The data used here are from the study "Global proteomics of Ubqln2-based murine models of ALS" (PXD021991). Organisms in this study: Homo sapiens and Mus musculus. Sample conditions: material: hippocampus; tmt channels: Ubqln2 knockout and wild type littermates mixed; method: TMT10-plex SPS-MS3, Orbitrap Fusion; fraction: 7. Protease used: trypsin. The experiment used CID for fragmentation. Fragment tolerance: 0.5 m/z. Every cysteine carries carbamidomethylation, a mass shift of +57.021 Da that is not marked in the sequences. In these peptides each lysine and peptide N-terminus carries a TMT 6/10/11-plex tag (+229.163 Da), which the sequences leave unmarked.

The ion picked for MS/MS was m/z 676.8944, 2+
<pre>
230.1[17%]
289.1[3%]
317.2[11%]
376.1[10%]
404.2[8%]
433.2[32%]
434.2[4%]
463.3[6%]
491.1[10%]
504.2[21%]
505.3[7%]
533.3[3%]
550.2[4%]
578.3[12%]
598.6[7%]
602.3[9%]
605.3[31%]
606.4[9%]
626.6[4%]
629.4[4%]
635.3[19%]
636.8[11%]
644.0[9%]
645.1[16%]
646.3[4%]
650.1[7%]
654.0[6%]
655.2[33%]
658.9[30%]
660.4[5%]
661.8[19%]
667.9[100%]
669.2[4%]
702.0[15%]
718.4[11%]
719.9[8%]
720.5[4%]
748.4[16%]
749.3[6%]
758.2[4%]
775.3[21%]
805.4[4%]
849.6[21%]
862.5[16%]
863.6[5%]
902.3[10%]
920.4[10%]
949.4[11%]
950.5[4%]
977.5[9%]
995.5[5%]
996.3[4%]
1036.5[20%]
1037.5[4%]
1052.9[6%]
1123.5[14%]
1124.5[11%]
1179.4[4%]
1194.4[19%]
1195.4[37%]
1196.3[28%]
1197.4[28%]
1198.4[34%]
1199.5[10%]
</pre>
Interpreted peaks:
  289.1 a1
  317.2 b1
  376.1 a2 or y1
  404.2 b2
  433.2 y2
  434.2 y2 13C
  463.3 a3
  491.1 b3
  504.2 y3
  505.3 y3 13C
  550.2 a4
  578.3 b4
  605.3 y4
  606.4 y4 13C
  635.3 b5
  667.9 precursor-H2O++
  718.4 y5
  748.4 b6
  749.3 b6 13C
  775.3 y6
  862.5 y7
  863.6 y7 13C
  902.3 b8-H2O
  920.4 b8
  949.4 y8
  950.5 y8 13C
  977.5 b9
  1036.5 y9
  1037.5 y9 13C
Call: SSSSGLTAGK (firm, 99%)
Molecular formula: C51[13C]8H103N13[15N]2O20
Calculated monoisotopic mass: 1351.7713 Da
Cleavages seen: 9 of 9
Taxon: Mus musculus
Specificity: one end was not made by the enzyme
Residues whose order the peaks leave open: none